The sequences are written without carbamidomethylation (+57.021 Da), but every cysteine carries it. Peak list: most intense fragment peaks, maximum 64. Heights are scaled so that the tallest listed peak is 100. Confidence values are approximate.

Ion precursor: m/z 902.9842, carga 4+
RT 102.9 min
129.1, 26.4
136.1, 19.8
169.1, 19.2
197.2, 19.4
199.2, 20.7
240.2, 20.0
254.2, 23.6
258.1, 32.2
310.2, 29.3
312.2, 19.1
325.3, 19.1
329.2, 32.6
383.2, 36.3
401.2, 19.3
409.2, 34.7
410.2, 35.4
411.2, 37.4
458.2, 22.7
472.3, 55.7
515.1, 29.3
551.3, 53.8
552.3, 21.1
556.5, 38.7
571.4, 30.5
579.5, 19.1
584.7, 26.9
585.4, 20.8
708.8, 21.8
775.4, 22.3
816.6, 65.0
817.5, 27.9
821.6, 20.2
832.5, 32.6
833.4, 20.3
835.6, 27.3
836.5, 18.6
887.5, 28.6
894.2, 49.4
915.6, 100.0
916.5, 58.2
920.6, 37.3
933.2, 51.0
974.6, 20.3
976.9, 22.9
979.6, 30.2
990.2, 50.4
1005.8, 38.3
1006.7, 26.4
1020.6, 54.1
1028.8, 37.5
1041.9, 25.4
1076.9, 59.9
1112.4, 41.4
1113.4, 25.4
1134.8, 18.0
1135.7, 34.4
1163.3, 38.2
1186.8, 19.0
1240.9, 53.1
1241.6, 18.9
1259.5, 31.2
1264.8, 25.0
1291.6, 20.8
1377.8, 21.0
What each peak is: y1-H2O or b3^2 at 129.1; imm. Y at 136.1; b2-NH3 at 169.1; b3-NH3 at 240.2; y2 at 310.2; y3 at 409.2; b9^2 at 458.2; b10^2 at 515.1; b5 at 551.3; b5 iso1 at 552.3; y5 at 579.5; y7 or y20^3 at 775.4; y8 at 832.5; y8 iso1 at 833.4; a9 at 887.5; b9 at 915.6; b9 iso1 at 916.5; y16^2 at 933.2; y9 at 979.6; y17^2 at 990.2; y28^3 at 1020.6; y19^2 at 1112.4; b12 at 1186.8; y22^2 at 1240.9; b23^2 at 1259.5; y23^2 at 1291.6
Ranked matches:
1. KGAFFPPAVLTGVTEDNPVYRQELFGPVAVVYK (near certain, 99%)
Chemical formula: C171H258N40O46
Share of listed intensity explained: 44%
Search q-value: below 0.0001
Precursor neutral mass: 3607.908 Da
Order taken from the database: K1-F5, P6-V9, V13-T14, E15-D16, P18-E23, G26-V28, A29-V30, Y32-K33

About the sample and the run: Biological source: Mycolicibacterium smegmatis. The proteins were cleaved with trypsin. The data come from Orbitrap Fusion. MS2 resolution: low (0.5 m/z tolerance).